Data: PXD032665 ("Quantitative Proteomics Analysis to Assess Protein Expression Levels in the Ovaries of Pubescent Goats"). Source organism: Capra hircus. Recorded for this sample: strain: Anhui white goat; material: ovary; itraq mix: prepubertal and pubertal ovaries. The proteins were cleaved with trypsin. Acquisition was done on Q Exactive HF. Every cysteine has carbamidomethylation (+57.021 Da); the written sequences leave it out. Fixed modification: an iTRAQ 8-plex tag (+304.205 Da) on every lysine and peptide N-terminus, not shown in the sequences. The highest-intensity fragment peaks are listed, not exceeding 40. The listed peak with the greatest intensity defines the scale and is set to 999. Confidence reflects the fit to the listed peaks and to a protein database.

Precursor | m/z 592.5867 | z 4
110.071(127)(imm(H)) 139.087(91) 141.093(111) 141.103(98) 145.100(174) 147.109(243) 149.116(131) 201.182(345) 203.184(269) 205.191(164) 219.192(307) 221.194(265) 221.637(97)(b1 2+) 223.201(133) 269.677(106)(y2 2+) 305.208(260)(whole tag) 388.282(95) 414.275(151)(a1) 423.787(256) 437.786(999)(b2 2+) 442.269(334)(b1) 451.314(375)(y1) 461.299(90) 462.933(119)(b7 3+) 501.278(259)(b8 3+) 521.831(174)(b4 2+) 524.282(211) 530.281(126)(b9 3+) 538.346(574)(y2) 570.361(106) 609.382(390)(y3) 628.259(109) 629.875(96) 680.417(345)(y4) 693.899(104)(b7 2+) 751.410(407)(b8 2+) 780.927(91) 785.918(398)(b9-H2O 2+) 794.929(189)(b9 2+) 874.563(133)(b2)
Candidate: HKPASQEDSVAASK 99%
Precursor mass error: -6.1 ppm; Intensity explained: 63%; Bond coverage: 10 of 13; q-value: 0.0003; Measured neutral mass: 2366.318 Da; Order taken from the database: P3-A4, S5-E7